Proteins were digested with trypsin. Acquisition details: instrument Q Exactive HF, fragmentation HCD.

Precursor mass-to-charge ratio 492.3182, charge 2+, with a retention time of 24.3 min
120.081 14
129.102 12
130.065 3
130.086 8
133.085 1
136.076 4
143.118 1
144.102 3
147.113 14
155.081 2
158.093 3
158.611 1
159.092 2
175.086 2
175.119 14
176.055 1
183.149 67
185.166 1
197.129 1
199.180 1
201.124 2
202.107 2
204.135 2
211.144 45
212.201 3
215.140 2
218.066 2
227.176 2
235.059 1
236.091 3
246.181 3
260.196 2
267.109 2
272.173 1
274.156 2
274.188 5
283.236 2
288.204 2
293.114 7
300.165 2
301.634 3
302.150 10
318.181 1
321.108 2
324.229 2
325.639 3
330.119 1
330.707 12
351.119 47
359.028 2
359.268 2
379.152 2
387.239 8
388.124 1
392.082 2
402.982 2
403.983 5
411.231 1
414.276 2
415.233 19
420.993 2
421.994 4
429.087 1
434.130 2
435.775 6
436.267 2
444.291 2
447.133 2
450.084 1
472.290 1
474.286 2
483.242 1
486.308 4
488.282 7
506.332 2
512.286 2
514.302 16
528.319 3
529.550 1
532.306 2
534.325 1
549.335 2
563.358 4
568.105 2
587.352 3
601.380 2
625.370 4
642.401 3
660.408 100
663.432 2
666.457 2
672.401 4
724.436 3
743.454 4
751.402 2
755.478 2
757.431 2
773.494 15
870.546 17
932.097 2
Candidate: IPLPGFLVK
Assignment confidence: 0.99
Formula: C50H82N10O10
Calculated monoisotopic mass: 982.6215 Da
Precursor mass error: +0.3 ppm
Intensity explained: 62%
Measured neutral mass: 982.622 Da
Order not fixed by the main ion series: none
Ions assigned:
660.408 y6
183.149 a2
211.144 b2
415.233 internal-LPGF
870.546 y8
514.302 internal-PGFLV
773.494 y7
147.113 y1
120.081 immonium F
129.102 y1-H2O
330.707 y6++
302.150 internal-PGF
130.086 y1-NH3
435.775 y8++
625.370 b6
563.358 y5
246.181 y2
155.081 internal-PG
359.268 y3
324.229 b3
512.286 internal-PLPGF
506.332 y4
318.181 internal-GFL